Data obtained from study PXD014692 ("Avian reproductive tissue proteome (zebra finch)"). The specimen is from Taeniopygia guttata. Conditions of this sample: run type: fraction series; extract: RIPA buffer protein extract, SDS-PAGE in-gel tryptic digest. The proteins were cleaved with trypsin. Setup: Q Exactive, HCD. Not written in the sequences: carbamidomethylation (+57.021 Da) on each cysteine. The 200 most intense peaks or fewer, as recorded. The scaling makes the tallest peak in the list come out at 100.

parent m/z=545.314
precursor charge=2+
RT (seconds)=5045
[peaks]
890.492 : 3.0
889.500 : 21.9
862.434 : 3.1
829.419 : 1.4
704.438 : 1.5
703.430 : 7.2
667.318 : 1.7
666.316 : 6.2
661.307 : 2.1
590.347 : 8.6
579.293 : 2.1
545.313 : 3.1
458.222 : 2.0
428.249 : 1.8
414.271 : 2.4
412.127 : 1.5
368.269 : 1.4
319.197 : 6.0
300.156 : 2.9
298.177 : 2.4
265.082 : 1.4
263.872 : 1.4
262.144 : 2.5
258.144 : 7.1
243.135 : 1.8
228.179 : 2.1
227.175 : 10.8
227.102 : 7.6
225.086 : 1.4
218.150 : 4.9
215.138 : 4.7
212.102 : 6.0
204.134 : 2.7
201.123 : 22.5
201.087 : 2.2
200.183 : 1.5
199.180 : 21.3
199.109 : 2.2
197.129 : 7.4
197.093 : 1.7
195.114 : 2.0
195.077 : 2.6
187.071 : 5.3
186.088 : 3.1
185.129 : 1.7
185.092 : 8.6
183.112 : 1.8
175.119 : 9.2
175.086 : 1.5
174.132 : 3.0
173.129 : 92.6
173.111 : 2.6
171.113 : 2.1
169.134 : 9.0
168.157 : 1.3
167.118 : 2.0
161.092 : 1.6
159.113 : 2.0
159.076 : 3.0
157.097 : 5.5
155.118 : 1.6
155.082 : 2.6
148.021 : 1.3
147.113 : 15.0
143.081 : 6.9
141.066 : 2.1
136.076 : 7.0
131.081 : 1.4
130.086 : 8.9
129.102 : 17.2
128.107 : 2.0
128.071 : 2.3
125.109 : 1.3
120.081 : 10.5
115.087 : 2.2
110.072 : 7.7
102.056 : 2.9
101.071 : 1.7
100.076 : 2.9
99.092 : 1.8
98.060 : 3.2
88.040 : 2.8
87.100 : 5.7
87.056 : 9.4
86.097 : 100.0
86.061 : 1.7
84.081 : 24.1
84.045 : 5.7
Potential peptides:
1. SLGEISALTAK - 0.99
Formula: C47H84N12O17; Theoretical neutral mass: 1088.6077 Da; Bond coverage: 7 of 10; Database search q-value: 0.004; Protein match: Vinculin (VCL, A0A674HT04); Location: 434-444; Species: Taeniopygia guttata; Order not fixed by the main ion series: S1-L2, S6-L8
Assignments: 147.113 [y1], 218.150 [y2], 319.197 [y3], 590.347 [y6], 703.430 [y7], 889.500 [y9], 201.123 [b2], 258.144 [b3], 129.102 [y1-H2O], 130.086 [y1-NH3], 414.271 [y4-H2O], 183.112 [b2-H2O], 173.129 [a2], 545.313 [prec²⁺], 131.081 [int(SA-CO)], 141.066 [int(SA-H2O)], 159.076 [int(SA)], 171.113 [int(LG)], 185.129 [int(AL)], 187.071 [int(GE)], 197.129 [int(LT-H2O)], 215.138 [int(LT)], 243.135 [int(EI)], 300.156 [int(LGE)], 84.045 [immonium E-H2O], 84.081 [immonium K-NH3], 86.097 [immonium L/I], 102.056 [immonium E], 87.100 [immonium L/I M+1], 174.132 [a2 M+1], 704.438 [y7 M+1]